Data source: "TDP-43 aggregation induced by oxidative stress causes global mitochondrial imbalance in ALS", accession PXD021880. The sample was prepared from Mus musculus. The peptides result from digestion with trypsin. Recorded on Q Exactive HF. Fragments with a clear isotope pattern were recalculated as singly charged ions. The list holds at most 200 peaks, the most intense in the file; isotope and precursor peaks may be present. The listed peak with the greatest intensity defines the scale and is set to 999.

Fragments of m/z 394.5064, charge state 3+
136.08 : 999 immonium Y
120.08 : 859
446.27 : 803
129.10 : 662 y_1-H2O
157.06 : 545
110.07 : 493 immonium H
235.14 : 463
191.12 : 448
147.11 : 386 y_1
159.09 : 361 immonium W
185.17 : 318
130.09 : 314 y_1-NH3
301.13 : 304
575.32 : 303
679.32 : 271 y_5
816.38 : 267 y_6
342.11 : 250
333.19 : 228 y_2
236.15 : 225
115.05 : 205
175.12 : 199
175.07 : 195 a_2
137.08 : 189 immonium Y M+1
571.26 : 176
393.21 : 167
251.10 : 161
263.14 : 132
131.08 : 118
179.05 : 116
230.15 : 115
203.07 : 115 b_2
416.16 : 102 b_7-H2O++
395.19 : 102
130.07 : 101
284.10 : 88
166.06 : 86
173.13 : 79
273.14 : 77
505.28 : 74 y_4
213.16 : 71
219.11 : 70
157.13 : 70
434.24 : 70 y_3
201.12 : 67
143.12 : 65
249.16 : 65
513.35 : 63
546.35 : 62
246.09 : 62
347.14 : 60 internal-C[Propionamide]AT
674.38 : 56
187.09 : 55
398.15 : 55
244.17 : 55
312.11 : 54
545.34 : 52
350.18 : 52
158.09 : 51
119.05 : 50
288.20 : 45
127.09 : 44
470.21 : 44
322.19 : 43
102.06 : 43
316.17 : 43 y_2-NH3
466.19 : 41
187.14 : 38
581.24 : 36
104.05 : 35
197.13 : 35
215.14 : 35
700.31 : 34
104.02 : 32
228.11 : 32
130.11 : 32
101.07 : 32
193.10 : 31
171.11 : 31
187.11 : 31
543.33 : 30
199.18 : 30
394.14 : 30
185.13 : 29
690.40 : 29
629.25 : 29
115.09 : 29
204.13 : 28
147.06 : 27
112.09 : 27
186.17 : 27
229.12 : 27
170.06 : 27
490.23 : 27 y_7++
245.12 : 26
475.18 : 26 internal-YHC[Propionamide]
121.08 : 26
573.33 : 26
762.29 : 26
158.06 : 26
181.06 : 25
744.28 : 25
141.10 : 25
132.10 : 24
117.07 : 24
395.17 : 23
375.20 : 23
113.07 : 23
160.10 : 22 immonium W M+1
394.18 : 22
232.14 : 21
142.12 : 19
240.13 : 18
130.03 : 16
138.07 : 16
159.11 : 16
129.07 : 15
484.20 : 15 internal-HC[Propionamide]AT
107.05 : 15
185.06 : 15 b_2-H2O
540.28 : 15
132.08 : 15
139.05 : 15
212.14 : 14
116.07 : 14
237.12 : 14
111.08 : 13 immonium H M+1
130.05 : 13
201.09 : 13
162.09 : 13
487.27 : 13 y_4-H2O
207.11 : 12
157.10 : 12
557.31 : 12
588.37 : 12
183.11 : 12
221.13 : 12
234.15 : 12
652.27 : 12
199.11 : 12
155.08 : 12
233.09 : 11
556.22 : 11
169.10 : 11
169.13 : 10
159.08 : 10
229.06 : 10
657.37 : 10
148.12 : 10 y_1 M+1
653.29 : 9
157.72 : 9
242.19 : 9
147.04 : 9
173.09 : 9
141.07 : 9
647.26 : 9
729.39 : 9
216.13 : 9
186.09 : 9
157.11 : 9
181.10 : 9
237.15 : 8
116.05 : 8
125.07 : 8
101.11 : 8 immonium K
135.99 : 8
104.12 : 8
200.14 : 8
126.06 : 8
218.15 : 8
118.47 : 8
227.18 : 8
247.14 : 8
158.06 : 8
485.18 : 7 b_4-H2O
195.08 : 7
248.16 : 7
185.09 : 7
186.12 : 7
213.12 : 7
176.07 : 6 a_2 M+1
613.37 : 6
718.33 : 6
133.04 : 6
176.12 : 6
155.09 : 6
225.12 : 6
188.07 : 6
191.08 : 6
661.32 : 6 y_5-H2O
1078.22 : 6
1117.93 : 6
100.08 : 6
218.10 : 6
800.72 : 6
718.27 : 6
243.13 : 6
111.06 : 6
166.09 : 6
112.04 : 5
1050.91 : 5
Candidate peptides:
#1 SDYHC[Propionamide]ATWK (fairly high, 90%)
Molecular formula: C52H72N14O16S
Explained intensity: 34%
Organism: Mus musculus
Neutral mass: 1180.497 Da
Residues the ladder does not order: S1-D2